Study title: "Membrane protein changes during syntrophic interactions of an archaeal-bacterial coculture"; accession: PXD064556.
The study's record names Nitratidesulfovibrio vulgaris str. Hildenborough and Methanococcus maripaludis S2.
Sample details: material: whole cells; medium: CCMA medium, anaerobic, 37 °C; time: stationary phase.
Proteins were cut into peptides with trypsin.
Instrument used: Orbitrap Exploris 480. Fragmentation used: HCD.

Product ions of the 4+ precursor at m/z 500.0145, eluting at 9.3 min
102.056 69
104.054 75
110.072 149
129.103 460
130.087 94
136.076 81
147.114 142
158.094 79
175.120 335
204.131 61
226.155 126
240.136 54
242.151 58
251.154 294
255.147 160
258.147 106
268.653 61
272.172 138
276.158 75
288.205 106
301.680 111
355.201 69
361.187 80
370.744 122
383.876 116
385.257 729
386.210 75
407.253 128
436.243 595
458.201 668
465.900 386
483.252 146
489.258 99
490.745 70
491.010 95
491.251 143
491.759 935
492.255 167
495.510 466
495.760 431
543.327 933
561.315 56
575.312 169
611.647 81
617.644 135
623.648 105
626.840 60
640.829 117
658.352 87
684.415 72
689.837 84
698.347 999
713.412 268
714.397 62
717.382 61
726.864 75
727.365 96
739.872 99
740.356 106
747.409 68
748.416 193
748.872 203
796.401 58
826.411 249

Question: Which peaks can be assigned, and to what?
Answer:
698.347,b_11++
495.510,parent-H2O++++
129.103,y_1-H2O
495.760,parent-NH3++++
465.900,b_11+++
251.154,y_4++
748.872,b_12++
575.312,b_9++
110.072,immonium H
147.114,y_1
617.644,b_15+++
407.253,b_3
640.829,b_10++
383.876,b_9+++
301.680,y_5++
258.147,y_2-H2O
740.356,b_12-NH3++
739.872,b_12-H2O++
130.087,y_1-NH3
689.837,b_11-NH3++
276.158,y_2
104.054,immonium M
355.201,internal PKE
102.056,immonium E
204.131,b_3++
268.653,b_4++
717.382,y_6
242.151,y_4-H2O++

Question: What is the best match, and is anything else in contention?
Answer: RLHEQLRESMDTPKEK
Chance of being right: 99%